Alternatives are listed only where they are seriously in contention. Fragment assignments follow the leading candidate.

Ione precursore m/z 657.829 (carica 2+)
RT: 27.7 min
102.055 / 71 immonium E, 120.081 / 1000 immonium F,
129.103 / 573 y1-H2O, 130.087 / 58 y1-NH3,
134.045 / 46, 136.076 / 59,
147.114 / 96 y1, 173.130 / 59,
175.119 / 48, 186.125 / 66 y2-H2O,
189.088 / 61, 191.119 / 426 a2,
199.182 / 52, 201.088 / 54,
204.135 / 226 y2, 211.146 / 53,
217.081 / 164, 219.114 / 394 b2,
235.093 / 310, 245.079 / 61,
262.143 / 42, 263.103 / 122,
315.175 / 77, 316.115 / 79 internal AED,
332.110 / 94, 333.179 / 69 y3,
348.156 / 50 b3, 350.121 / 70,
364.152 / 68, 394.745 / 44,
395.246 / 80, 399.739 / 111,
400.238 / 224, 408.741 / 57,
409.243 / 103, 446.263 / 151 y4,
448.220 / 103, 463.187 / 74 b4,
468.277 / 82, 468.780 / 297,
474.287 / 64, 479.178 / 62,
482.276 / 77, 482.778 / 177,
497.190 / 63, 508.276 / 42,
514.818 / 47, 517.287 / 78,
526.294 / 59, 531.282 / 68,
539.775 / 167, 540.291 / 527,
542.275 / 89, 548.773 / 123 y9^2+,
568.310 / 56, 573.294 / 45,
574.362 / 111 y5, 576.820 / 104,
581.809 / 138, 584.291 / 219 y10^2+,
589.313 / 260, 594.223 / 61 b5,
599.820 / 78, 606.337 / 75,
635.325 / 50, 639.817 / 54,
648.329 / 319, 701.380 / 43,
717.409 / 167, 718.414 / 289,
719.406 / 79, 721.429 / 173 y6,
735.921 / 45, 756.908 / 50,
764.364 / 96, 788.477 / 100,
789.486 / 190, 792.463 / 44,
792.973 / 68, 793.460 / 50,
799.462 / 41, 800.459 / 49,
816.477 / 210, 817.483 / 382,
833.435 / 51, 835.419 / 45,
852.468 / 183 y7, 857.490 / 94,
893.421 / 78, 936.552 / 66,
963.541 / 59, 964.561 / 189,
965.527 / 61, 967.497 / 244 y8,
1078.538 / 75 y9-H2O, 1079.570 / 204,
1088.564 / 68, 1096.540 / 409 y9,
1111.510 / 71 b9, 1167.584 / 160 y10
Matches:
1. FAEDMFKLEGK (0.99)
Modifications: none
Calculated monoisotopic mass: 1313.6326 Da
Matched intensity: 39%
Source protein: Serine--tRNA ligase (serS, A0A1M6LFE2)
Residues: 213-223
Precursor neutral mass: 1313.643 Da

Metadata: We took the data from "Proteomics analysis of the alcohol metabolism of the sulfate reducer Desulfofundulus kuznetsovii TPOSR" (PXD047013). Derived from Desulfofundulus sp. TPOSR. Sample conditions: strain: TPOSR (DSM 110707); genome: GCF_011393055.1; material: cells; treatment: methanol (20 mM) as electron donor; time: mid-exponential phase. Enzyme used for proteolysis: trypsin. Mass spectrometer: Orbitrap Exploris 480. Fragmentation method: HCD.